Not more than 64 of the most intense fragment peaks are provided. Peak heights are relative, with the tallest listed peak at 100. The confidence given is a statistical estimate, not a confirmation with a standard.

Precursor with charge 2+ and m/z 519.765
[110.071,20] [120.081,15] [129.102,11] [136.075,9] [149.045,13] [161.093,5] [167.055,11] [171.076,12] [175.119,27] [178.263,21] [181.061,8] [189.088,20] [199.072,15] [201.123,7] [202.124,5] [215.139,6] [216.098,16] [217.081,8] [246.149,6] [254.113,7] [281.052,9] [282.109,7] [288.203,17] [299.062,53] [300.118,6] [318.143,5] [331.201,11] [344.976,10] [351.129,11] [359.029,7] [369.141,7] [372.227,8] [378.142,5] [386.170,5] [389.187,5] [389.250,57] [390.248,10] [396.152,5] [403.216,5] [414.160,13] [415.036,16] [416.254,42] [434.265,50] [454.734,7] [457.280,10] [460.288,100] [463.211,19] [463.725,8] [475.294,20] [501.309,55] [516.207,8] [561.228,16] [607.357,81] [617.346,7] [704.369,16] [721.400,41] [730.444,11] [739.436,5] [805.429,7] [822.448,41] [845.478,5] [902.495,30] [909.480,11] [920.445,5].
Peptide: ESTNFATLR
Estimated probability: 99%
Chemical formula: C44H71N13O16; Monoisotopic mass: 1037.5142 Da; Protein's organism: Homo sapiens; Measured neutral mass: 1037.515 Da
Peak labels:
[110.071,20] [?] [120.081,15] [imm. F] [129.102,11] [?] [136.075,9] [?] [149.045,13] [?] [161.093,5] [?] [167.055,11] [?] [171.076,12] [?] [175.119,27] [y1+] [178.263,21] [?] [181.061,8] [?] [189.088,20] [a2+] [199.072,15] [b2-H2O+] [201.123,7] [?] [202.124,5] [?] [215.139,6] [int(TL)] [216.098,16] [int(TN)] [217.081,8] [b2+] [246.149,6] [?] [254.113,7] [?] [281.052,9] [?] [282.109,7] [?] [288.203,17] [y2+] [299.062,53] [?] [300.118,6] [b3-H2O+] [318.143,5] [?] [331.201,11] [?] [344.976,10] [?] [351.129,11] [?] [359.029,7] [?] [369.141,7] [?] [372.227,8] [y3-NH3+] [378.142,5] [?] [386.170,5] [?] [389.187,5] [?] [389.250,57] [y3+] [390.248,10] [?] [396.152,5] [?] [403.216,5] [y7-NH3++] [414.160,13] [b4-H2O+] [415.036,16] [?] [416.254,42] [?] [434.265,50] [?] [454.734,7] [?] [457.280,10] [?] [460.288,100] [y4+] [463.211,19] [?] [463.725,8] [?] [475.294,20] [?] [501.309,55] [?] [516.207,8] [?] [561.228,16] [b5-H2O+] [607.357,81] [y5+] [617.346,7] [?] [704.369,16] [y6-NH3+] [721.400,41] [y6+] [730.444,11] [?] [739.436,5] [?] [805.429,7] [?] [822.448,41] [y7+] [845.478,5] [?] [902.495,30] [?] [909.480,11] [y8+] [920.445,5] [?].

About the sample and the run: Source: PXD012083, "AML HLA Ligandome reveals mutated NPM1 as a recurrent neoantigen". Sample source (organism): Homo sapiens. Sample details: clinical group: acute myeloid leukemia; extract: HLA-bound peptides (immunoprecipitation). Proteolytic digestion was not part of the sample preparation. Fragmentation was done with HCD.